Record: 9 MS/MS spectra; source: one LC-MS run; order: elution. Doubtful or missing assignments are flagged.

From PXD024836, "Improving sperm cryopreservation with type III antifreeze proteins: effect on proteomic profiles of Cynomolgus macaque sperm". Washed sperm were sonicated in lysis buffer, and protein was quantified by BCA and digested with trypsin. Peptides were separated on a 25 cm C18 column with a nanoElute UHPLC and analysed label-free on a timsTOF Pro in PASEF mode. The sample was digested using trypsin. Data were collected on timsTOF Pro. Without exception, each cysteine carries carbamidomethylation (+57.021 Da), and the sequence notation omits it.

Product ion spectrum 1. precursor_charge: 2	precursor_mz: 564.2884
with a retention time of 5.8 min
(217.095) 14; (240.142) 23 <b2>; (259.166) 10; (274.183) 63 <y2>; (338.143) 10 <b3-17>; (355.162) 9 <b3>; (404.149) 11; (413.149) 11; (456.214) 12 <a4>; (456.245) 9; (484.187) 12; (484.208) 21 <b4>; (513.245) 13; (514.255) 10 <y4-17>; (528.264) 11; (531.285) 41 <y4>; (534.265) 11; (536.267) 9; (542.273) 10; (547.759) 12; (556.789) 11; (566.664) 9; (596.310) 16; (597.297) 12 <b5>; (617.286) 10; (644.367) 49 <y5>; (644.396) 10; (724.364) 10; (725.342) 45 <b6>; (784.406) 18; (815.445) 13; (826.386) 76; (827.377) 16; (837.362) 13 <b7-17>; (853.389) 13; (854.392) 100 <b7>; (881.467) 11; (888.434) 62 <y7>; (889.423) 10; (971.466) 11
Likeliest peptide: T(-18.01)RDEIQEVR
Assignment confidence: 90%
Alternatives: n/a
Monoisotopic mass: 1126.5731 Da; Precursor error: -9.6 ppm

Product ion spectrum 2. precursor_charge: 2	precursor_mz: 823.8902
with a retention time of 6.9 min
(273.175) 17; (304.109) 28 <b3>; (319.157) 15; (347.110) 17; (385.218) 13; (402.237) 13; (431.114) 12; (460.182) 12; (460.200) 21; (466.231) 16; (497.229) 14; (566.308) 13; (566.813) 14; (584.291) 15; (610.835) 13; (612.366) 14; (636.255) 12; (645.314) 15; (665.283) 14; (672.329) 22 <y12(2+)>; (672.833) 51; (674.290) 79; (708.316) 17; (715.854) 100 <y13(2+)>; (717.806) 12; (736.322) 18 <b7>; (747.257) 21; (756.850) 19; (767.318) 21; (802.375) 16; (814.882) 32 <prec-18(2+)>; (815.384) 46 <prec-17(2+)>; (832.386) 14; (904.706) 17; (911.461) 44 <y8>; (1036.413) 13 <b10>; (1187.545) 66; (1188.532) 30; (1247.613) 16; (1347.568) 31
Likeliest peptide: TDSPPTHGQDVHVTR
Assignment confidence: 65%
Alternatives: n/a

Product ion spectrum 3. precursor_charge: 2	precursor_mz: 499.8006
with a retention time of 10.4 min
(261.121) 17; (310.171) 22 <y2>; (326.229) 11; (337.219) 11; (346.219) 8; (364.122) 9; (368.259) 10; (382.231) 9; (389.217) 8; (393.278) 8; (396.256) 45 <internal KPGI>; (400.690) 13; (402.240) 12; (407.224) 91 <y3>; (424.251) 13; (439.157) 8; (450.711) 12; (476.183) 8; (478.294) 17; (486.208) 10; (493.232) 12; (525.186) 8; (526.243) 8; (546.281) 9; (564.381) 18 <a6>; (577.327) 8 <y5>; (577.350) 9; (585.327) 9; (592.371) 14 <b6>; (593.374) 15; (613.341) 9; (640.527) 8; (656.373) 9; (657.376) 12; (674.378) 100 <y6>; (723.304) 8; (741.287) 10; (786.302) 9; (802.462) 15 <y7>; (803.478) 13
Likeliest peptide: PVKPGIPYK
Assignment confidence: 98%
Alternatives: n/a
Monoisotopic mass: 997.5961 Da; Precursor error: -9.4 ppm

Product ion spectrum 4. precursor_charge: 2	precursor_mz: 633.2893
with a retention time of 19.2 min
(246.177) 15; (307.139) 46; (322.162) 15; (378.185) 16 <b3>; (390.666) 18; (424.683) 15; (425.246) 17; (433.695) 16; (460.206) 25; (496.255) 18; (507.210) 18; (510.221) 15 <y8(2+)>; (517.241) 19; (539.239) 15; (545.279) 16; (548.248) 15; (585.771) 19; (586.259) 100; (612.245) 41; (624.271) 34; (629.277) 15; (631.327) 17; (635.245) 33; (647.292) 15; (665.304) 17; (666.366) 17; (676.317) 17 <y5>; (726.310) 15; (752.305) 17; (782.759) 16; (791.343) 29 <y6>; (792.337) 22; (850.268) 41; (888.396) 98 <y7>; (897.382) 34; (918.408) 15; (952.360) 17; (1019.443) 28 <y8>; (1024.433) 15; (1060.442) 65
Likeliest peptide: VFMPDEDERK
Assignment confidence: 70%
Alternatives: n/a

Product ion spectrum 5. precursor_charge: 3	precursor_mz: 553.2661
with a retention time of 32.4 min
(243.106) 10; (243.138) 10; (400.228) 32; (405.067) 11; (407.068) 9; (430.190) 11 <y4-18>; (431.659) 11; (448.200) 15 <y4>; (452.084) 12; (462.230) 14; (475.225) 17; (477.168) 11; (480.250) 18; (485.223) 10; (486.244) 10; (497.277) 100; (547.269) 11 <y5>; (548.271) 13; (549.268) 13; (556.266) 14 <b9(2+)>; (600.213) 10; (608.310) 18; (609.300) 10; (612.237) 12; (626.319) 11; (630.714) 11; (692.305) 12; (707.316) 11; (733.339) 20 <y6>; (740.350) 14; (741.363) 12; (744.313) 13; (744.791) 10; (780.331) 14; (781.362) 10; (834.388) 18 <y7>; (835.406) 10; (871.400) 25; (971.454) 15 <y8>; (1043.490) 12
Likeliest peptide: PQNYLAHTWVADDK
Assignment confidence: 90%
Alternatives: n/a
Monoisotopic mass: 1656.7896 Da; Precursor error: -7.9 ppm

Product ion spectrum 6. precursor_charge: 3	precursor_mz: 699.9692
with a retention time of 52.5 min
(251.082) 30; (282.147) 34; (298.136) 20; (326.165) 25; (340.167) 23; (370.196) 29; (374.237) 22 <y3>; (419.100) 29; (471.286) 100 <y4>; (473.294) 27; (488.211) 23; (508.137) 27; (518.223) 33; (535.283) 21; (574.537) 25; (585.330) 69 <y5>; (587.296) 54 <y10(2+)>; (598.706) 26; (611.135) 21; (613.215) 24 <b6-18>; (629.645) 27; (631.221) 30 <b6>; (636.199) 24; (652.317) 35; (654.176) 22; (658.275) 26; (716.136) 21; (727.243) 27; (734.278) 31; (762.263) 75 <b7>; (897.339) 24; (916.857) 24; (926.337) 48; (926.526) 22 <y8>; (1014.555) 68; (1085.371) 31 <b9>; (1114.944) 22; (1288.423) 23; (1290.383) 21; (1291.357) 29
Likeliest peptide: APNMCGMYCSDLLNPNLK
Assignment confidence: 90%
Alternatives: n/a
Monoisotopic mass: 2096.9152 Da; Precursor error: -14.0 ppm

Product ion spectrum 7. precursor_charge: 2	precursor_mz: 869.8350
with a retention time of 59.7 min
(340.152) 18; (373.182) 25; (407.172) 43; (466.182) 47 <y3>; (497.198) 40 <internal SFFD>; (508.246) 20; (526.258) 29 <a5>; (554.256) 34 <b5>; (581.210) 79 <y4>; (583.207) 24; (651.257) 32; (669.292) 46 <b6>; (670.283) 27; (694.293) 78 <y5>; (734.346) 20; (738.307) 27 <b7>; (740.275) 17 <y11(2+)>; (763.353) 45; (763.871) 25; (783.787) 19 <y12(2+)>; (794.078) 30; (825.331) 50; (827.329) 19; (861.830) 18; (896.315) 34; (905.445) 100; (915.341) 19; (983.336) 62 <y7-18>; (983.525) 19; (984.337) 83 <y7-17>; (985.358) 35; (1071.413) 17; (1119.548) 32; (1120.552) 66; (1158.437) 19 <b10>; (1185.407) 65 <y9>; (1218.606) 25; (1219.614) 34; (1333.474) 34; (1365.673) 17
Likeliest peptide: ATSFFDS(-18.01)CM(+15.99)LDMCR
Assignment confidence: 55%
Alternatives: ATSFFD(-18.01)SCM(+15.99)LDMCR (30%)

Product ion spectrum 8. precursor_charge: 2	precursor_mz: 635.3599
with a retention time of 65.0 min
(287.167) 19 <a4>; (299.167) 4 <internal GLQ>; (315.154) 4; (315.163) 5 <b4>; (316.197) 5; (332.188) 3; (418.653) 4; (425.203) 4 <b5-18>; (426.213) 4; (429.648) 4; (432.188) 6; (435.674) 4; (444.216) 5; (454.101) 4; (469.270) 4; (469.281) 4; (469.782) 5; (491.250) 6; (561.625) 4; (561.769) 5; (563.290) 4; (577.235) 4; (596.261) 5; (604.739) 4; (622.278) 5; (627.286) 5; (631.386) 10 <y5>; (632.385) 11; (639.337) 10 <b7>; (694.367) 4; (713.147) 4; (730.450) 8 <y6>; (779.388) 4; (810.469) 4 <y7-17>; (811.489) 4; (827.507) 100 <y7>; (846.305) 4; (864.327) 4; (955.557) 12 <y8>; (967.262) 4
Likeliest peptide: SGGLQPVPIVFR
Assignment confidence: 80%
Alternatives: n/a

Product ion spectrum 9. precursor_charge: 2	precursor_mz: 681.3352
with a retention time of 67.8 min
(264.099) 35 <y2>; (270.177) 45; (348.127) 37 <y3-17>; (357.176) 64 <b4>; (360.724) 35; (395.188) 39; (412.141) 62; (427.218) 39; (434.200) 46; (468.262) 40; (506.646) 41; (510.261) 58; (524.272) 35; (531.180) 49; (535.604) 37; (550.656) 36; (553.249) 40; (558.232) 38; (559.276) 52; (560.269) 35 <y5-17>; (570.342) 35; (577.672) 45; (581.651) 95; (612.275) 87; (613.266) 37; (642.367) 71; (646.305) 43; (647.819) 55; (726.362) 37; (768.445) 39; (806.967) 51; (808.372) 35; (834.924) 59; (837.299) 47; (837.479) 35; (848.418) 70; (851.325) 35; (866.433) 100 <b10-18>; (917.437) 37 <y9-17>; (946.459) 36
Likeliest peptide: DGAIANAATVLTNM
Assignment confidence: 60%
Alternatives: n/a